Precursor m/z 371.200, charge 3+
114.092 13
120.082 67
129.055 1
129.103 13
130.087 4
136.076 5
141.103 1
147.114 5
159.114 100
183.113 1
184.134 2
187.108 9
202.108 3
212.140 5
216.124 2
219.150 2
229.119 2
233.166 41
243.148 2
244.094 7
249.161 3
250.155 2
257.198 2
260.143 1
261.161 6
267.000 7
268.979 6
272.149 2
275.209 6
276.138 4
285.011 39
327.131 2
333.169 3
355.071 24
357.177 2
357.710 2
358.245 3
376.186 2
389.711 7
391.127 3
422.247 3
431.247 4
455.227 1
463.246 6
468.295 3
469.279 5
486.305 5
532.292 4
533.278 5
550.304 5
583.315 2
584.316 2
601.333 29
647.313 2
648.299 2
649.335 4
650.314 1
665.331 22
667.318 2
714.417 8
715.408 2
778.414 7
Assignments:
ion	m/z
a2	159.114
Imm-F	120.082
int FL-CO	233.166
y5-CH4SO	601.333
y5	665.331
y1-H2O	129.103
b2	187.108
y6-CH4SO	714.417
int DQ	244.094
y6	778.414
y6(2+)	389.711
int FL	261.161
y2	275.209
y7(2+)	463.246
y4-NH3	533.278
y4-CH4SO	486.305
y4	550.304
y1	147.114
y7-CH4SO(2+)	431.247
y1-NH3	130.087
int M[+15.9949]K	276.138
y4-H2O	532.292
y3	422.247
y3-CH4SO	358.245
y5(2+)	333.169
int DQM[+15.9949]	391.127
y6-CH4SO(2+)	357.710
y5-NH3	648.299
int FLD	376.186
y2-H2O	257.198
int LD	229.119
int LDQ	357.177
y6(3+)	260.143
Top candidate: SVFLDQM[+15.9949]KK - 0.99
Explained intensity: 72%
Protein: eIF5-mimic protein 1 (BZW2, Q9Y6E2)
Protein positions: 392-400
Species: Homo sapiens
Neutral mass: 1110.578 Da
Order taken from the database: S1-V2

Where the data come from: The sample under study is from Homo sapiens. The digesting enzyme was trypsin. MS2 fragmentation method: HCD.